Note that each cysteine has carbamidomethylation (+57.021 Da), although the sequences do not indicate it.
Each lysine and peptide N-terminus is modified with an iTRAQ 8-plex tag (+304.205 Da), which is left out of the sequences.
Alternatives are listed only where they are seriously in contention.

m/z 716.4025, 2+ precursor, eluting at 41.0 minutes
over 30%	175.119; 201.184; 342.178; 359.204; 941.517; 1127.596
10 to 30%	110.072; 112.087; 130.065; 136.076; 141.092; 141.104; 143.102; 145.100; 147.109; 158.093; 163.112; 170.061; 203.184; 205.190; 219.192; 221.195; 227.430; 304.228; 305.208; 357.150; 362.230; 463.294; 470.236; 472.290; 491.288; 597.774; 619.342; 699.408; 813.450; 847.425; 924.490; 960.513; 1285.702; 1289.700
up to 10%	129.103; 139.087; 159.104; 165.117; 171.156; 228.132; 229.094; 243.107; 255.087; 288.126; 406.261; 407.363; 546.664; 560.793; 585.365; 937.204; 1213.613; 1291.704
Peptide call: WQNNLLPSR 99%
PTMs: only the fixed ones; Formula: C57[13C]7H102N19[15N]O17; Explained intensity: 41%; Cleavages seen: 7 of 8; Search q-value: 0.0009
Peak identities: y1+ at 175.119; y3+ at 359.204; y4+ at 472.290; y5+ at 585.365; y6+ at 699.408; y7+ at 813.450; y8+ at 941.517; b1+ at 491.288; b2+ at 619.342; b4+ at 847.425; b5+ at 960.513; y1-NH3+ at 158.093; y3-NH3+ at 342.178; y4-NH3++ at 228.132; y8-NH3+ at 924.490; a1+ at 463.294; int QNN at 357.150; immonium R-NH3 at 112.087; intact tag at 305.208

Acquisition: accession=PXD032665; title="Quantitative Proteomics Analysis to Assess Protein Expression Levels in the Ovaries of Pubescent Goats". Sample species: Capra hircus. Experimental condition: strain: Anhui white goat; material: ovary; itraq mix: prepubertal and pubertal ovaries. Cleavage enzyme: trypsin. Instrument | Q Exactive HF.